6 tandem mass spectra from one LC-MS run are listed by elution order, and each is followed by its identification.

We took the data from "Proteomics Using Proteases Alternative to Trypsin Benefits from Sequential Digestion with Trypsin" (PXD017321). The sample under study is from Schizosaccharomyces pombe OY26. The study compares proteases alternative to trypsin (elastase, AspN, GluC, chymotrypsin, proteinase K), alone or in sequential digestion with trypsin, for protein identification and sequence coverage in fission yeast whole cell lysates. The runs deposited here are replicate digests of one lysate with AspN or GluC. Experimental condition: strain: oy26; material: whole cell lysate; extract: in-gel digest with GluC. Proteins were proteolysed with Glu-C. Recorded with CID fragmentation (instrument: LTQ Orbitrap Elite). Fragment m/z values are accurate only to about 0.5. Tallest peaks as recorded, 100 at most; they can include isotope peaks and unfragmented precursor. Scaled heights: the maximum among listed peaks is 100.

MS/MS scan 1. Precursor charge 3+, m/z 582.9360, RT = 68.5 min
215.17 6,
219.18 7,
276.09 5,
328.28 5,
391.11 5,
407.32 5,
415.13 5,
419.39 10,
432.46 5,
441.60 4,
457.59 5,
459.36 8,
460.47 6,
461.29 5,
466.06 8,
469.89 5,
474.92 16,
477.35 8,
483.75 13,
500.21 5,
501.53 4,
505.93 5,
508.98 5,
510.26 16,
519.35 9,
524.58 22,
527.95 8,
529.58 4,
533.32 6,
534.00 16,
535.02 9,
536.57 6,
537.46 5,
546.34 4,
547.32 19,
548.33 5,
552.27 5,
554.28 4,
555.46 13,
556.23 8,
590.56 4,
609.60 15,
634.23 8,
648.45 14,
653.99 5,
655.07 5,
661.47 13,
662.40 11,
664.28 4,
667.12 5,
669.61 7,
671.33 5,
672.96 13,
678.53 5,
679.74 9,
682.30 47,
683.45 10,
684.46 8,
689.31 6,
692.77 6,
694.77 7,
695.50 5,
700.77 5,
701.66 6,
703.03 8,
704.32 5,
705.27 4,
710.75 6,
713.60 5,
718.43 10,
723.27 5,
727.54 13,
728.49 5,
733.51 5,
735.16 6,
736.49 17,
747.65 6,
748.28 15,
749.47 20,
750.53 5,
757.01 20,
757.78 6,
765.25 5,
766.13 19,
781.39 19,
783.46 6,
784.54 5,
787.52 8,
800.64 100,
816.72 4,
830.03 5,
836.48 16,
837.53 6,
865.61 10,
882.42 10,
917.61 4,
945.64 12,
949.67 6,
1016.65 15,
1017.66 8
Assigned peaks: 407.32 y3 +MKE; 682.30 y5 +DC[Carbamidomethyl]; 781.39 y6 +V; 882.42 y7 +T; 757.01 y13++; 519.35 b4; 661.47 b6 +AA; 718.43 b7 +G; 865.61 b8 +F; 483.75 b9++ +T; 736.49 b13++; 800.64 b14++ +K; 474.92 b9-H2O++; 727.54 b13-H2O++; 683.45 y5 isotope
Top candidate: SFQRAAGFTVDC[Carbamidomethyl]MKE
How sure: 99%
Modified residues: carbamidomethylation on C12; Formula: C74H115N21O24S2; Calculated mass: 1745.7865 Da; Matched intensity: 33%; Bond coverage: 10 of 14; Protein match: T-complex protein 1 subunit delta (cct4, P50999); Protein positions: 123-137; Species: Schizosaccharomyces pombe; Measured neutral mass: 1745.786 Da

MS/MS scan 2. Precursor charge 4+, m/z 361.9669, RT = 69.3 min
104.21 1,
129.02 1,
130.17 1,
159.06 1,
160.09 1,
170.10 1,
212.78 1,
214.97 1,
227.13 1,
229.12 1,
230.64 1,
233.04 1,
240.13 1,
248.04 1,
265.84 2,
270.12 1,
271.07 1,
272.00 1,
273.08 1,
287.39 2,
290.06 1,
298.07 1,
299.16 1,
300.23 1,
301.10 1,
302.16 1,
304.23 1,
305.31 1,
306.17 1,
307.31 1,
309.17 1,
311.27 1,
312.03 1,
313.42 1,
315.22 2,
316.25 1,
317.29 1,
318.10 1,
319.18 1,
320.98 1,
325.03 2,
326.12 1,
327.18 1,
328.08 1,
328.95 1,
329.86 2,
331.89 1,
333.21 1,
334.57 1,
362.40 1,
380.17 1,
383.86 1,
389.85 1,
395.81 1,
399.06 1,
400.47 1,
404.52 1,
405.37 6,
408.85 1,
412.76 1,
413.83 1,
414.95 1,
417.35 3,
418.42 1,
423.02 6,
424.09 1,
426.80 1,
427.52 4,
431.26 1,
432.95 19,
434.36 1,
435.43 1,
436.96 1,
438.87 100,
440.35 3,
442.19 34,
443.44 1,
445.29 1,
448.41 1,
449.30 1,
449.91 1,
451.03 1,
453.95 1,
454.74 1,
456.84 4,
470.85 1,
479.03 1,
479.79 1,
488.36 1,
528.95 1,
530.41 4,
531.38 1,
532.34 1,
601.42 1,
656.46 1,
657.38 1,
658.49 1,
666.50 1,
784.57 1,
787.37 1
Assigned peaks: 417.35 y3 +IRE; 530.41 y4 +I; 265.84 y4++; 423.02 y6++ +WK; 405.37 y9+++ +RVI; 438.87 y10+++ +T; 432.95 y10-H2O+++; 418.42 y3 isotope; 531.38 y4 isotope
Top candidate: MTRVIWKIIRE
How sure: 99%
Modified residues: none; Formula: C66H113N19O15S; Calculated mass: 1443.8384 Da; Matched intensity: 61%; Bond coverage: 5 of 10; Protein match: Probable isocitrate dehydrogenase [NADP], mitochondrial (idp1, O14254); Protein positions: 49-59; Species: Schizosaccharomyces pombe; Measured neutral mass: 1443.838 Da

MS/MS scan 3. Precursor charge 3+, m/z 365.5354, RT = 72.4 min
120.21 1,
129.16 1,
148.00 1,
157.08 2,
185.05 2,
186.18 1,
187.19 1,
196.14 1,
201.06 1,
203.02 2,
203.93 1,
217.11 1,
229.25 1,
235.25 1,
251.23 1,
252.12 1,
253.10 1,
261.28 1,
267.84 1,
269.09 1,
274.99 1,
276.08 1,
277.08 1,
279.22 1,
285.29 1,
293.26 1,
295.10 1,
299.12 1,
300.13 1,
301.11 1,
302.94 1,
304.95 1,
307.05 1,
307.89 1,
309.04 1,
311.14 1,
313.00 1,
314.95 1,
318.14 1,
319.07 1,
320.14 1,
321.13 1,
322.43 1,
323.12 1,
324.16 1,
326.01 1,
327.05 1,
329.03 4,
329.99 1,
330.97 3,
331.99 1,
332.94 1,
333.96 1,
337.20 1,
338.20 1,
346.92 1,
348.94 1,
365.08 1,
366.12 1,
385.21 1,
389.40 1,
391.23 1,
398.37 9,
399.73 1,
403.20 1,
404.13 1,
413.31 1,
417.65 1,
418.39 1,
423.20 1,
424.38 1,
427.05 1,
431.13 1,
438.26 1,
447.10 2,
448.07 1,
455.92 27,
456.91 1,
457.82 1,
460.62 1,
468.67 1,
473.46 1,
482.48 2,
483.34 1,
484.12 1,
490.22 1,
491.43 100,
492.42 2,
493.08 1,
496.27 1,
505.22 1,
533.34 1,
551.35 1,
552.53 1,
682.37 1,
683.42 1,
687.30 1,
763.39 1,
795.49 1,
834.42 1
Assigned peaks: 398.37 y6++; 455.92 y7++ +D; 491.43 y8++ +A; 185.05 b2 +LA; 482.48 y8-H2O++; 157.08 a2
Top candidate: LADLMKKFE
How sure: 90%
Modified residues: none; Formula: C50H83N11O14S; Calculated mass: 1093.5842 Da; Matched intensity: 77%; Bond coverage: 3 of 8; Protein match: Eukaryotic translation initiation factor 2 subunit alpha (tif211, P56286); Protein positions: 280-288; Species: Schizosaccharomyces pombe; Measured neutral mass: 1093.584 Da

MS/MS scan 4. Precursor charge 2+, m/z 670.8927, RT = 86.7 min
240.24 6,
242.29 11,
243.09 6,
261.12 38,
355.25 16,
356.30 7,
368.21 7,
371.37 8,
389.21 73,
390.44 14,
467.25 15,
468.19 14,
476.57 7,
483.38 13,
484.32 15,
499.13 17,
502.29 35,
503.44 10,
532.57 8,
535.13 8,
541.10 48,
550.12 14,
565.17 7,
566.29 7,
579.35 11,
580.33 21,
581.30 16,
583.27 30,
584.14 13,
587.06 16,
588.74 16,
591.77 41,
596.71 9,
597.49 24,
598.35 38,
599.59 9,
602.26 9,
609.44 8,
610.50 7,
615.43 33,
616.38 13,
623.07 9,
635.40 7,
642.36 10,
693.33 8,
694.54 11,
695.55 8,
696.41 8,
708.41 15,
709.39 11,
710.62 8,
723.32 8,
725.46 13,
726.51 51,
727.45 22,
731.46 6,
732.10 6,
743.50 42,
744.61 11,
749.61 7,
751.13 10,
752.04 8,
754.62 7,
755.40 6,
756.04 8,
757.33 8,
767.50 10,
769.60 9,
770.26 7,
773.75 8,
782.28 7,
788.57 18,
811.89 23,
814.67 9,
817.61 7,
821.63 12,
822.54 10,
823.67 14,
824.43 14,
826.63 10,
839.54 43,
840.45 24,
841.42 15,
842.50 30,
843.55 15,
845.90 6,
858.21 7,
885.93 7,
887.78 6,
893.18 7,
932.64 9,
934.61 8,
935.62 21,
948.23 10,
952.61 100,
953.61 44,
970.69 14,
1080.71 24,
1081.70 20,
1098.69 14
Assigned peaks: 261.12 y2 +LE; 389.21 y3 +K; 502.29 y4 +L; 615.43 y5 +I; 743.50 y6 +Q; 842.50 y7 +V; 970.69 y8 +Q; 1098.69 y9 +Q; 499.13 b4; 598.35 b5 +V; 839.54 b7 +QI; 952.61 b8 +L; 1080.71 b9 +K; 484.32 y4-H2O; 725.46 y6-H2O; 580.33 b5-H2O; 708.41 b6-H2O; 934.61 b8-H2O; 541.10 b9++ or y9-H2O++; 726.51 b6 or y6-NH3; 503.44 y4 isotope; 616.38 y5 isotope; 744.61 y6 isotope; 840.45 b7 isotope; 843.55 y7 isotope; 953.61 b8 isotope; 1081.70 b9 isotope
Top candidate: IEQQVQILKLE
How sure: 99%
Modified residues: none; Formula: C60H105N15O19; Calculated mass: 1339.7711 Da; Matched intensity: 50%; Bond coverage: 8 of 10; Protein match: Endocytosis protein end4 (end4, Q9P6L5); Protein positions: 1069-1079; Species: Schizosaccharomyces pombe; Measured neutral mass: 1339.771 Da

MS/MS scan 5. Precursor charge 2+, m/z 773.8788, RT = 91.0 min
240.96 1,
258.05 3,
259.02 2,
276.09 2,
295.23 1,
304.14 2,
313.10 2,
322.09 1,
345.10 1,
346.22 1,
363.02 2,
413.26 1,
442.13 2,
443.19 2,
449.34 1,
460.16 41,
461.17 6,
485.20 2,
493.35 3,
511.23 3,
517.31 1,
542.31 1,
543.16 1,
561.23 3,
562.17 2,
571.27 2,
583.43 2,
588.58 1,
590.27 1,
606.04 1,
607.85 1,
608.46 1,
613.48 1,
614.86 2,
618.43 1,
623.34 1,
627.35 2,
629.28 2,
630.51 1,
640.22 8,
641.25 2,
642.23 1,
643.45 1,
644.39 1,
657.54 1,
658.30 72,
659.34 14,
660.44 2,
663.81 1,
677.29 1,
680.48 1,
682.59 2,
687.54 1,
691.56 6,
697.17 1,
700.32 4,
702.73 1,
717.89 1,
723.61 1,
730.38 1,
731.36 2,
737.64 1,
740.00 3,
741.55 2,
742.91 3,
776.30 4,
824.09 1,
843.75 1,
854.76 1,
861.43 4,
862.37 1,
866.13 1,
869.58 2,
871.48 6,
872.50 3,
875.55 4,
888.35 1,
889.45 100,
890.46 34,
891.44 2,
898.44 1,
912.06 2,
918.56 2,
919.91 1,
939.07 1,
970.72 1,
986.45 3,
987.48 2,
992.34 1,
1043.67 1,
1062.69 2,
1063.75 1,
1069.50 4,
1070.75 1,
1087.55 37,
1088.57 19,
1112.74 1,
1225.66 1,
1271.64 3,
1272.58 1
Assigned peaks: 460.16 y4; 561.23 y5 +T; 658.30 y6 +P; 918.56 y8 +FL; 485.20 b4; 776.30 b7 +GSF; 889.45 b8 +L; 986.45 b9 +P; 1087.55 b10 +T; 1271.64 b12 +PS; 700.32 b13++ +Q; 258.05 y2-H2O; 442.13 y4-H2O; 640.22 y6-H2O; 871.48 b8-H2O; 1069.50 b10-H2O; 861.43 a8; 461.17 y4 isotope; 562.17 y5 isotope; 659.34 y6 isotope; 872.50 b8-H2O isotope; 890.46 b8 isotope; 1088.57 b10 isotope; 1272.58 b12 isotope
Top candidate: HALYGSFLPTPSQE
How sure: 99%
Modified residues: none; Formula: C71H103N17O22; Calculated mass: 1545.7464 Da; Matched intensity: 77%; Bond coverage: 8 of 13; Protein match: Urease (ure1, O00084); Protein positions: 107-120; Species: Schizosaccharomyces pombe; Measured neutral mass: 1545.743 Da

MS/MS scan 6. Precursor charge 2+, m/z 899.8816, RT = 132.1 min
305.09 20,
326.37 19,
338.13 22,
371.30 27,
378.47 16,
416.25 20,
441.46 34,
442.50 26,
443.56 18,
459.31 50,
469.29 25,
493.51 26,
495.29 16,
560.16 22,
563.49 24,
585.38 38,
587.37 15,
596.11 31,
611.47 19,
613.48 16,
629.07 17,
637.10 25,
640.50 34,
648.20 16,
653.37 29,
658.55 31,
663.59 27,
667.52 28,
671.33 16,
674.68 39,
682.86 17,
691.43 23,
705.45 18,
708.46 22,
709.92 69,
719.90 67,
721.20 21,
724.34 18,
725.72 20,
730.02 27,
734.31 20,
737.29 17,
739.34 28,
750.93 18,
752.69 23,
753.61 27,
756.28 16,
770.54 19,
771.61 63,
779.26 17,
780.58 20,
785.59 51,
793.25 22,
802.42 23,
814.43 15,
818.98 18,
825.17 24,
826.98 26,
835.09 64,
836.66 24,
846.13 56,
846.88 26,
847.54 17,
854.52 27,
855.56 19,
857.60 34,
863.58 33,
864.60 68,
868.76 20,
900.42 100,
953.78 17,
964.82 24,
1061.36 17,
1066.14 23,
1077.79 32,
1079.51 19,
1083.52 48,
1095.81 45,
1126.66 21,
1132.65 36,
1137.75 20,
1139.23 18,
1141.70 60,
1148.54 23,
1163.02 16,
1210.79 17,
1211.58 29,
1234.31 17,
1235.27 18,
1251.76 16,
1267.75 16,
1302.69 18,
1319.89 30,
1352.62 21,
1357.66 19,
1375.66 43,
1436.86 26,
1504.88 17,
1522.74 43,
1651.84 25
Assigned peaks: 658.55 y5; 771.61 y6 +L; 1251.76 y10; 1352.62 y11 +T; 663.59 b6; 1141.70 b10; 1375.66 b12 +SF; 1522.74 b13 +F; 1651.84 b14 +E; 847.54 b8-H2O; 1210.79 b11-H2O; 1357.66 b12-H2O; 1504.88 b13-H2O
Top candidate: MMALTDDSYLSFFEE
How sure: 90%
Modified residues: none; Formula: C80H115N15O28S2; Calculated mass: 1797.7477 Da; Matched intensity: 14%; Bond coverage: 8 of 14; Measured neutral mass: 1797.749 Da